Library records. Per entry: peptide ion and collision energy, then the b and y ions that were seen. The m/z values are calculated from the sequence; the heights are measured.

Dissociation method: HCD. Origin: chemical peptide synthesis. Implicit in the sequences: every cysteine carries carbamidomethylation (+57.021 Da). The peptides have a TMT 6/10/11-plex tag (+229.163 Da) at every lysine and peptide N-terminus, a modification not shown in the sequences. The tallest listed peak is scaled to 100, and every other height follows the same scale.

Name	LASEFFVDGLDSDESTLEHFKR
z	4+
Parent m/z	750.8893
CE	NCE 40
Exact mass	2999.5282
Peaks
(175.119, 13) (y1)
(343.254, 19) (b1)
(408.756, 10) (y4(2+))
(414.291, 15) (b2)
(501.323, 10) (b3)
(529.819, 2) (y6(2+))
(532.377, 3) (y2)
(580.343, 4) (y7(2+))
(623.859, 16) (y8(2+))
(630.366, 79) (b4)
(688.380, 24) (y9(2+))
(745.894, 8) (y10(2+))
(777.434, 100) (b5)
(789.410, 30) (y11(2+))
(816.504, 9) (y4)
(846.923, 30) (y12(2+))
(903.465, 7) (y13(2+))
(924.503, 45) (b6)
(931.976, 17) (y14(2+))
(945.547, 6) (y5)
(989.489, 16) (y15(2+))
(1023.571, 5) (b7)
(1039.024, 4) (y16(2+))
(1058.631, 4) (y6)
(1138.598, 5) (b8)
(1159.678, 3) (y7)
(1195.620, 6) (b9)
(1246.711, 4) (y8)
(1375.753, 2) (y9)

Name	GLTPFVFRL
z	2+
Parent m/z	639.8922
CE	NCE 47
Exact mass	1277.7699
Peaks
(132.102, 1) (y1)
(287.192, 42) (b1)
(288.203, 9) (y2)
(400.276, 44) (b2)
(435.271, 5) (y3)
(501.323, 100) (b3)
(534.340, 3) (y4)
(598.376, 2) (b4)
(681.408, 1) (y5)
(745.445, 36) (b5)
(778.461, 8) (y6)
(844.513, 6) (b6)
(879.509, 3) (y7)

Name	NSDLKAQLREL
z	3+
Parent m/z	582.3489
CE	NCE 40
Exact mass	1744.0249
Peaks
(132.102, 6) (y1)
(261.145, 2) (y2)
(344.213, 20) (b1)
(417.246, 8) (y3)
(431.245, 11) (b2)
(508.811, 66) (b5(2+))
(530.330, 27) (y4)
(543.845, 37) (y7(2+))
(544.329, 70) (b6(2+))
(546.272, 100) (b3)
(600.387, 79) (y8(2+))
(608.359, 68) (b7(2+))
(657.901, 6) (y9(2+))
(658.388, 11) (y5)
(659.356, 9) (b4)
(664.901, 20) (b8(2+))
(701.417, 13) (y10(2+))
(729.425, 25) (y6)
(1087.651, 2) (b6)

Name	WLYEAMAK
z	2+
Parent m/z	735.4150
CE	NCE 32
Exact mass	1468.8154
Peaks
(376.276, 52) (y1)
(416.250, 100) (b1)
(447.313, 40) (y2)
(529.334, 67) (b2)
(578.353, 32) (y3)
(649.390, 56) (y4)
(692.397, 34) (b3)
(778.433, 38) (y5)
(821.440, 50) (b4)
(892.477, 38) (b5)
(941.496, 81) (y6)
(1023.517, 28) (b6)
(1054.580, 74) (y7)
(1094.554, 19) (b7)

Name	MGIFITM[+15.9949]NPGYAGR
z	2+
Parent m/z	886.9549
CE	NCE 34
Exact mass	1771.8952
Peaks
(175.119, 37) (y1)
(232.140, 9) (y2)
(303.178, 12) (y3)
(361.211, 65) (b1)
(418.232, 57) (b2)
(466.241, 9) (y4)
(523.262, 6) (y5)
(531.316, 100) (b3)
(620.315, 54) (y6)
(678.385, 70) (b4)
(734.358, 19) (y7)
(791.469, 40) (b5)
(881.393, 6) (y8)
(892.516, 37) (b6)
(982.441, 16) (y9)
(1039.552, 7) (b7)
(1095.525, 7) (y10)
(1153.595, 13) (b8)
(1242.594, 16) (y11)
(1412.699, 11) (y13)

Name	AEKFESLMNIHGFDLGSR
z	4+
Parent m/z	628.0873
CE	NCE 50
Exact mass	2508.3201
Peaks
(175.119, 36) (y1)
(262.151, 5) (y2)
(301.207, 13) (b1)
(319.172, 10) (y3)
(394.258, 19) (b3(2+))
(430.250, 18) (b2)
(432.257, 74) (y4)
(444.720, 3) (y8(2+))
(467.792, 22) (b4(2+))
(532.313, 83) (b5(2+))
(547.283, 7) (y5)
(575.829, 100) (b6(2+))
(632.371, 30) (b7(2+))
(694.352, 7) (y6)
(697.891, 8) (b8(2+))
(751.373, 34) (y7)
(754.913, 11) (b9(2+))
(787.508, 3) (b3)
(888.432, 10) (y8)
(908.495, 4) (b12(2+))
(934.576, 2) (b4)
(1001.516, 1) (y9)
(1063.619, 4) (b5)
(1115.559, 1) (y10)
(1150.651, 4) (b6)
(1263.735, 1) (b7)

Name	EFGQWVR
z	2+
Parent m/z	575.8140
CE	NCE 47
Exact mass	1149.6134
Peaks
(175.119, 100) (y1)
(274.187, 11) (y2)
(359.213, 56) (b1)
(460.267, 6) (y3)
(506.281, 21) (b2)
(563.303, 34) (b3)
(588.325, 1) (y4)
(645.347, 5) (y5)
(691.361, 38) (b4)
(792.415, 9) (y6)
(877.441, 2) (b5)

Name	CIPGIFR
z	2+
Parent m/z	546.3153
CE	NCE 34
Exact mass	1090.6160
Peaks
(175.119, 100) (y1)
(322.187, 7) (y2)
(390.201, 75) (b1)
(492.293, 4) (y4)
(503.285, 86) (b2)
(589.346, 73) (y5)
(600.338, 2) (b3)
(657.359, 60) (b4)
(702.430, 24) (y6)
(770.443, 74) (b5)
(917.512, 24) (b6)